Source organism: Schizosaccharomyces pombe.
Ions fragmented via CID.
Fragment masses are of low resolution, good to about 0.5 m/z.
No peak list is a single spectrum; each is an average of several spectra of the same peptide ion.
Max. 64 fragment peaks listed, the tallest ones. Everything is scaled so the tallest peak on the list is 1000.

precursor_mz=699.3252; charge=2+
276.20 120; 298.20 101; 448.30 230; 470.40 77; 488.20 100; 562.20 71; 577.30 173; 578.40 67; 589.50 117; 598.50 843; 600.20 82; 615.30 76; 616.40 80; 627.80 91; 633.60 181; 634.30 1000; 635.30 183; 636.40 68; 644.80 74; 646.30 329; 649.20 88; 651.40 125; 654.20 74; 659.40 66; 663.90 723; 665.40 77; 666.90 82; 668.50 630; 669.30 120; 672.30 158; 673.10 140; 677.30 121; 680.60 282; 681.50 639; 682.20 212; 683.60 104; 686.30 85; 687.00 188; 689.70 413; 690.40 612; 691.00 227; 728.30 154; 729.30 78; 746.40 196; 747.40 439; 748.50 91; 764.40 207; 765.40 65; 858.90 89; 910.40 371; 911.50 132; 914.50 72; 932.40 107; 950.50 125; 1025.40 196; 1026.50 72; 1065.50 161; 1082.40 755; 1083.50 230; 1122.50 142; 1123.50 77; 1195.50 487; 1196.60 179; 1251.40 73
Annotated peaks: 276.20 y2, 448.30 y4, 577.30 y5, 634.30 y6, 747.40 y7, 910.40 y8, 1025.40 y9, 1082.40 y10, 1195.50 y11, 598.50 y11(2+), 488.20 b5, 651.40 b6, 764.40 b7, 950.50 b9, 1122.50 b11, 1065.50 y10-NH3, 298.20 b3-H2O, 470.40 b5-H2O, 746.40 b7-H2O, 932.40 b9-H2O, 690.40 p-H2O(2+), 578.40 y5 isotope, 635.30 y6 isotope, 748.50 y7 isotope, 765.40 b7 isotope, 911.50 y8 isotope, 1026.50 y9 isotope, 1083.50 y10 isotope, 1123.50 b11 isotope, 1196.60 y11 isotope
Leading candidate: TTLGDYLGEGDEK, 99%
Modified residues: none | Monoisotopic mass: 1396.6358 Da | Share of listed intensity explained: 56% | Backbone bonds with an ion: 9 of 12 | Stretches of unproven order: G10-D11, E12-K13